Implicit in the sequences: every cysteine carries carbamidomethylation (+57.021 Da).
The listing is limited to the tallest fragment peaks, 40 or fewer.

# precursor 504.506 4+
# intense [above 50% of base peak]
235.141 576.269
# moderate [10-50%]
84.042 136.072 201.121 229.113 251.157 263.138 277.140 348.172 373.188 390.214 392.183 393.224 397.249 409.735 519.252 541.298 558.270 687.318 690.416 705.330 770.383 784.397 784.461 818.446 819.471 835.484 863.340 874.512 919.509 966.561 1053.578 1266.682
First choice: YVEVHRPLSQTEGENTR
Confidence in the match: near certain, 99%
Calculated mass: 2013.9868 Da
Intensity explained: 52%
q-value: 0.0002
Precursor neutral mass: 2013.995 Da
Peak annotations:
235.141: a2
263.138: b2
373.188: y3-NH3
390.214: y3
392.183: b3
519.252: y4
541.298: b9++
558.270: y5-H2O
576.269: y5
687.318: y6-H2O
705.330: y6
784.397: b6

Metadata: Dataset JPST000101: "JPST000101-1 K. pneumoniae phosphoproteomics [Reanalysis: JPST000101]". Sample source (organism): Klebsiella pneumoniae. The sample: extract: phosphopeptide enrichment. The enzyme used for digestion was trypsin. These spectra were measured on TripleTOF 5600.